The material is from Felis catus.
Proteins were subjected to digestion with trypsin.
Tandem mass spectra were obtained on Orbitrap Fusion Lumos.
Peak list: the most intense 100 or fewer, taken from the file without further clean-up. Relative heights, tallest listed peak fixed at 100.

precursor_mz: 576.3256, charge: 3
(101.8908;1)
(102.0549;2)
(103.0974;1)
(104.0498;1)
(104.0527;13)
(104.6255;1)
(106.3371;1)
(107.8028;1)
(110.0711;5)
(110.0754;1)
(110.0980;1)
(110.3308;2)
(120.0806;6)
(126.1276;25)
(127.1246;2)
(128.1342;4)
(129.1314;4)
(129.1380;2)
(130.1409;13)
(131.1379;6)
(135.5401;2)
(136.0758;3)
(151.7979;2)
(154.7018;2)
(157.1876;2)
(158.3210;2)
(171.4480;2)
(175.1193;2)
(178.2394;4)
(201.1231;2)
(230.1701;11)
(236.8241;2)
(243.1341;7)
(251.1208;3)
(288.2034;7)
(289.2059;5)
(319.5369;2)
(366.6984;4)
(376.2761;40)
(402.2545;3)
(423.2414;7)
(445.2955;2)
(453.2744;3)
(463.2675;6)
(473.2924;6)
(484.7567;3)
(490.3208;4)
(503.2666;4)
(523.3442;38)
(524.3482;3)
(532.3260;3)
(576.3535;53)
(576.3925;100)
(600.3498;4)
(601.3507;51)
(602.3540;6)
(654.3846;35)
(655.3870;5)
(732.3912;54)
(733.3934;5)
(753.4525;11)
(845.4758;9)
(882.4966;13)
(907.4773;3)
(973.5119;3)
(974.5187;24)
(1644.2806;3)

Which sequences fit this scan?
[TMT6plex]-ATAQMLEVMFK[TMT6plex] (firm)

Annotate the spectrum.
  376.2761 y1
  523.3442 y2
  654.3846 y3
  753.4525 y4
  882.4966 y5
  402.2545 b2
  473.2924 b3
  601.3507 b4
  732.3912 b5
  845.4758 b6
  974.5187 b7
  445.2955 a3
  243.1341 int LE
  102.0549 immonium E
  104.0527 immonium M
  120.0806 immonium F
  230.1701 tag ion
  126.1276 reporter ion
  127.1246 reporter ion
  128.1342 reporter ion
  129.1314 reporter ion
  129.1380 reporter ion
  130.1409 reporter ion
  131.1379 reporter ion
  524.3482 y2 13C
  602.3540 b4 13C
  655.3870 y3 13C
  733.3934 b5 13C

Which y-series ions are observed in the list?
y1, y2, y3, y4 and y5.

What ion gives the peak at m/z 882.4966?
The peak at m/z 882.4966 comes from y5, that is, the last 5 residues (EVMFK), charge 1+.

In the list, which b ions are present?
b2, b3, b4, b5, b6 and b7.

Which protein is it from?
Lipopolysaccharide-binding protein (LBP, A0ABI8A2Q5), residues 238 to 248.